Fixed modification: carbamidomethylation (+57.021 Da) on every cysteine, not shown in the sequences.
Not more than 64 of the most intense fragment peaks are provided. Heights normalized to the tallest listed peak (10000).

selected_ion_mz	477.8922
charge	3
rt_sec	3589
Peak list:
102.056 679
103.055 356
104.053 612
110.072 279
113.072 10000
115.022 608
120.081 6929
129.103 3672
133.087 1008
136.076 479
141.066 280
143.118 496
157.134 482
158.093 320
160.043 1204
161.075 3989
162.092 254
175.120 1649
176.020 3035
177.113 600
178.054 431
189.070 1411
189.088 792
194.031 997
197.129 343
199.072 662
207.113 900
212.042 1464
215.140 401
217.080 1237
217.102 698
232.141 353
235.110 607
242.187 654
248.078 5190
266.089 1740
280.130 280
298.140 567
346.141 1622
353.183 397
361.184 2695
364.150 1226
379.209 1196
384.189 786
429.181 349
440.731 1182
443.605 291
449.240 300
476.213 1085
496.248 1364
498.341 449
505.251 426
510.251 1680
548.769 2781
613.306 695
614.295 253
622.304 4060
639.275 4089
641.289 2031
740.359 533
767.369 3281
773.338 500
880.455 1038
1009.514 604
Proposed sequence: GMFSEIKYDGER (0.99)
Modified residues: none
Chemical formula: C62H94N16O21S
Calculated mass: 1430.6500 Da
Bonds covered: 9 of 11
From protein: DNA ligase 3 (LIG3, P49916)
Residues: 502-513
Organism: Homo sapiens
Residues whose order the peaks leave open: G1-M2, G10-E11
Peak labels:
* 102.056 = imm(E)
* 104.053 = imm(M)
* 120.081 = imm(F)
* 136.076 = imm(Y)
* 158.093 = y1-NH3
* 161.075 = a2
* 175.120 = y1
* 189.070 = b2
* 207.113 = internal FS-CO
* 235.110 = internal FS
* 242.187 = internal IK
* 346.141 = internal FSE-H2O
* 361.184 = y3
* 364.150 = internal FSE
* 384.189 = y6²⁺
* 440.731 = y7²⁺
* 476.213 = y4
* 496.248 = y8-H2O²⁺
* 505.251 = y8²⁺
* 548.769 = y9²⁺
* 622.304 = y10²⁺
* 639.275 = y5
* 767.369 = y6
* 880.455 = y7

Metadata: The sample material stems from Homo sapiens. Recorded for this sample: treatment: SP1 motif DNA; method: label-free; reduction/alkylation: DTT and iodoacetamide. Frag. method: HCD.